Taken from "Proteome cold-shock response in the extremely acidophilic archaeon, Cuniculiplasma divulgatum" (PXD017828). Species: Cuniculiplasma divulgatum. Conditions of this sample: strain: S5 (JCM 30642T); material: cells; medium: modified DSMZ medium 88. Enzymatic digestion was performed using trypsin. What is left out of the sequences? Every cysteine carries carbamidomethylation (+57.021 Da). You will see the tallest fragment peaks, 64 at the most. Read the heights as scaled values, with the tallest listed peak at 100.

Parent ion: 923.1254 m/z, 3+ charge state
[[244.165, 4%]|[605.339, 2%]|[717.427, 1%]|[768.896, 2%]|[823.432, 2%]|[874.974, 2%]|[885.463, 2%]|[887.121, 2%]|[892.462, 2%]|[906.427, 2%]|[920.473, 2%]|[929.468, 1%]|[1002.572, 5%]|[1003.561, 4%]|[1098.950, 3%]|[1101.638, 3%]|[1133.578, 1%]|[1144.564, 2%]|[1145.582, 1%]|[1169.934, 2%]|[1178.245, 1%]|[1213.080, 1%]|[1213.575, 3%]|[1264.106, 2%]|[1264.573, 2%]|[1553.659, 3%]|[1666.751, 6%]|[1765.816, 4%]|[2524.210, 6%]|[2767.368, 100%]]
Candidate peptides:
1) DKEAPIFQECDYGIVGDLFQVVPK: fairly high
Formula: C126H191N29O39S
Theoretical neutral mass: 2766.3575 Da
Mass error: -1.1 ppm
Explained intensity: 79%
Protein: Electron transfer flavoprotein subunit alpha (CPM_1872, A0A1N5WRW3)
Position in protein: 266-289
Neutral mass: 2766.354 Da
Order taken from the database: D1-Q8, E9-G13, G16-L18, F19-V21, P23-K24
Interpreted peaks:
244.165 → y2
717.427 → y6
929.468 → b8
1002.572 → y9
1101.638 → y10
1213.080 → b21++
1213.575 → b21++ 13C
1553.659 → b13
1666.751 → b14
1765.816 → b15
2524.210 → b22
2767.368 → p